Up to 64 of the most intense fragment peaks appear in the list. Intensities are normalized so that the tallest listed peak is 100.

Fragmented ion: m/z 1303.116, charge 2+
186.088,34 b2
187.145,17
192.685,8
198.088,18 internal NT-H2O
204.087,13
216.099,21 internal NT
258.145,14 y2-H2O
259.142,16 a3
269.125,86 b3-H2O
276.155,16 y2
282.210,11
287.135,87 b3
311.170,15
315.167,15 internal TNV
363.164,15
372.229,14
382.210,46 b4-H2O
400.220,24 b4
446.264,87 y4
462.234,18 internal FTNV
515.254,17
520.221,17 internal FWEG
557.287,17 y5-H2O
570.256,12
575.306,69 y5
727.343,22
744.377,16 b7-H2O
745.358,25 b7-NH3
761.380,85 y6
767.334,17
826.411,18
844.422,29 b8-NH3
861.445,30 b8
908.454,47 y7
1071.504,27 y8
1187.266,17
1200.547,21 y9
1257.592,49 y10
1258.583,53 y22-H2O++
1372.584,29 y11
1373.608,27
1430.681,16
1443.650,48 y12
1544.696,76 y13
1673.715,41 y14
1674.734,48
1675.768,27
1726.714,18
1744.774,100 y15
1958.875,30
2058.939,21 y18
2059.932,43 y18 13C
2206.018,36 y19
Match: ANTIFTNVAETADGEYFWEGLEK
Est. probability: 99%
Elemental formula: C118H169N27O40
Monoisotopic mass: 2604.2020 Da
Matched intensity: 79%
Bonds covered: 17 of 22
Precursor neutral mass: 2604.217 Da

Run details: Protease: trypsin. Spectra were acquired by HCD fragmentation.